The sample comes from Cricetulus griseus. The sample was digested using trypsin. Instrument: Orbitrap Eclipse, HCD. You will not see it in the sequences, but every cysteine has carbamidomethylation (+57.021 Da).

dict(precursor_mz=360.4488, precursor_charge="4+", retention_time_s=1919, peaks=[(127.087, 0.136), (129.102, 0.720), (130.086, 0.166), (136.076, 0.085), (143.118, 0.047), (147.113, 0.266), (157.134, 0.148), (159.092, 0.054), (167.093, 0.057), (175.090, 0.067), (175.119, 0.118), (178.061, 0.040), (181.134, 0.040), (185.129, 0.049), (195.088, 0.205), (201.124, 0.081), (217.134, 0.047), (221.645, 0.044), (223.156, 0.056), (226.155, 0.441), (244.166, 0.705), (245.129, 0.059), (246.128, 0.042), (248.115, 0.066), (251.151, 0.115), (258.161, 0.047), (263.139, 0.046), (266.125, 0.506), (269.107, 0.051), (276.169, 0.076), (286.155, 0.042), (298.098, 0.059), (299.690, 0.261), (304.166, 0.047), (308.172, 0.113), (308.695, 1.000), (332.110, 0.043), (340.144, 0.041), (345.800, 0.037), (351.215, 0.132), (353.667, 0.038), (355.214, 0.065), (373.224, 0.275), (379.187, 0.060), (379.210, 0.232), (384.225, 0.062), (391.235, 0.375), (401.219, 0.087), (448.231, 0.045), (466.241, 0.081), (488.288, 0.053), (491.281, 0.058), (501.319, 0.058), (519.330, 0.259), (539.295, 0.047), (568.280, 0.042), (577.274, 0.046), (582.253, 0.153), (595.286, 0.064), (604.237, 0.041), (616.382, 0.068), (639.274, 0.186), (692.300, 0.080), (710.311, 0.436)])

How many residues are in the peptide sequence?
Residues: 13.

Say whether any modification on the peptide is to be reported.
No modifications to list.

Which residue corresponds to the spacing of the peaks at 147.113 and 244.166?
It works out to 97.053, which fits proline (P) (residue mass 97.053).

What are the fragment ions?
* 147.113 = y1+
* 244.166 = y2+
* 391.235 = y3+
* 519.330 = y4+
* 616.382 = y5+
* 308.695 = y5++
* 185.129 = b2+
* 379.210 = b4+
* 129.102 = y1-H2O+
* 130.086 = y1-NH3+
* 226.155 = y2-H2O+
* 373.224 = y3-H2O+
* 501.319 = y4-H2O+
* 157.134 = a2+
* 351.215 = a4+
* 266.125 = internal AGH
* 308.172 = internal GHL
* 332.110 = internal SED

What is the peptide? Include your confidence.
LAGHLSEDPKFPK
Conf.: almost certain

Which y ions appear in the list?
y1, y2, y3, y4 and y5.

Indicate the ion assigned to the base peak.
The signal at m/z 308.695 is annotated y5++: the last 5 residues (PKFPK), charge 2+.

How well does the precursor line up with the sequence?
The computed m/z is 360.4477; the error is therefore +3.1 ppm.